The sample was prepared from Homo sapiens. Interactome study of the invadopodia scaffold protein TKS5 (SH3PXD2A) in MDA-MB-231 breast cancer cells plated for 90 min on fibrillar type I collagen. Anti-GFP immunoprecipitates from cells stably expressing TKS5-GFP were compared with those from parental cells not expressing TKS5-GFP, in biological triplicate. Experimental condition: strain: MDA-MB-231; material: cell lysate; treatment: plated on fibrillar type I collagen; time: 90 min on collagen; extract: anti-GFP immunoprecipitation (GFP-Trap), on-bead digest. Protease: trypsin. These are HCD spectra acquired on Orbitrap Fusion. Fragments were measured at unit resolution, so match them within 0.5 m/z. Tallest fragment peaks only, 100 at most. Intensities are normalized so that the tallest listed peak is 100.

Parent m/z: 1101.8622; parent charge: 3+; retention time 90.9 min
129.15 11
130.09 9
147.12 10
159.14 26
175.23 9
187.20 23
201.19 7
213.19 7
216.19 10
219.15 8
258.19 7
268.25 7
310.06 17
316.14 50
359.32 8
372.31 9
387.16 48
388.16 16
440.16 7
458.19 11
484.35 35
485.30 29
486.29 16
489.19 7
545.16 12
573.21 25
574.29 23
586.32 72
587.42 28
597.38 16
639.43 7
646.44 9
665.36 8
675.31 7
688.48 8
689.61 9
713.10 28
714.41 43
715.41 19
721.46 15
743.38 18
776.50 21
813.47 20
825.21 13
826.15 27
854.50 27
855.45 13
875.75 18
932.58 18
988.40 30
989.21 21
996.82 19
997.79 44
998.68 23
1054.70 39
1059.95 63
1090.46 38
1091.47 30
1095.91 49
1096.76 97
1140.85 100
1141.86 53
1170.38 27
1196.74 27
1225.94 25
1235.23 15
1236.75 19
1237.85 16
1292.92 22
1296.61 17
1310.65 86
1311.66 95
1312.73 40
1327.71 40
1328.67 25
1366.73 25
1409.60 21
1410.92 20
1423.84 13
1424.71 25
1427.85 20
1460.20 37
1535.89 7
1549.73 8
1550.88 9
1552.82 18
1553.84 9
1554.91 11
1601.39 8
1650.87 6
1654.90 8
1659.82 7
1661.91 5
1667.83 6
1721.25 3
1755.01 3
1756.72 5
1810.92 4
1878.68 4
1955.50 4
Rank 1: DAEAWFNEKSKELTTEIDNNIEQISSYK at M+1
Estimated probability: 65%
Not ruled out: DAEAWFNEKSKELTTEIDNN[Deamidated]IEQISSYK (confidence 5%); DAEAWFNEKSKELTTEIDNNIEQ[Deamidated]ISSYK (confidence 5%); DAEAWFNEKSKELTTEIDN[Deamidated]NIEQISSYK (confidence 5%)
Taxon: Homo sapiens
Precursor neutral mass: 3302.565 Da (M+1 peak)
Marked peaks for the first candidate: 129.15 y1-H2O; 147.12 y1; 159.14 imm. W; 187.20 b2; 310.06 y2; 316.14 b3; 387.16 b4; 388.16 b4 13C; 484.35 y4; 573.21 b5; 597.38 y5; 854.50 y7; 855.45 y7 13C; 875.75 b15^2; 996.82 y25^3 or b17^2; 1054.70 b18^2; 1095.91 precursor-H2O^3; 1235.23 y21^2; 1310.65 y11; 1423.84 y12; 1535.89 y13-NH3; 1549.73 y26-H2O^2; 1552.82 y13; 1553.84 y13 13C; 1755.01 y15